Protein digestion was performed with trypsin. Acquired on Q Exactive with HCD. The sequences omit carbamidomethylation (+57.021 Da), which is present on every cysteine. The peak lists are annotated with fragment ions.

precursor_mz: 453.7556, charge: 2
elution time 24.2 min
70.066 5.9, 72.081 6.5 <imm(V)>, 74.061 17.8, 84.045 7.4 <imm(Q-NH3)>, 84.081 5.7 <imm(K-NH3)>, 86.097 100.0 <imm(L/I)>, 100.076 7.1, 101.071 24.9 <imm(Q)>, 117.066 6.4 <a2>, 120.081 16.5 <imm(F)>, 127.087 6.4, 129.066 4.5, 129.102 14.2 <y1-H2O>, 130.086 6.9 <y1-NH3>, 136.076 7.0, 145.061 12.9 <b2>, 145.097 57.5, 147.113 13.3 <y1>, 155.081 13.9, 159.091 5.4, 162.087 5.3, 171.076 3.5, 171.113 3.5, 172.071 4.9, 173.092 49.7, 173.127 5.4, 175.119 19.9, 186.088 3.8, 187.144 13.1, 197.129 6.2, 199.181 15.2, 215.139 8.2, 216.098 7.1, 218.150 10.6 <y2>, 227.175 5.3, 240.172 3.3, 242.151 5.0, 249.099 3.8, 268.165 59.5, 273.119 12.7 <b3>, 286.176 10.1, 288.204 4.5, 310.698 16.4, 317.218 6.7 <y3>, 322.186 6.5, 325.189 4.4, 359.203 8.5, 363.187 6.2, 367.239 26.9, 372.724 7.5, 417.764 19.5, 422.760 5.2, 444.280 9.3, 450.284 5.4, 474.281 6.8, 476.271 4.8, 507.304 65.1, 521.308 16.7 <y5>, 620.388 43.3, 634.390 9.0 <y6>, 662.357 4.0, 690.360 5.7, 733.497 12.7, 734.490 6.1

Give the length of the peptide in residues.
Length: 9 residues.

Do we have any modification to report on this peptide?
None to report.

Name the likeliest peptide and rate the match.
SGQLGFVAK
Certainty: near certain, 99%
Other contenders: none in contention
Likely interfering peptide: ATLLGKFR [z=2] - b2 173.092, y1 175.119, b3 286.176, y2 322.186, y3 450.284, y4 507.304, y5 620.388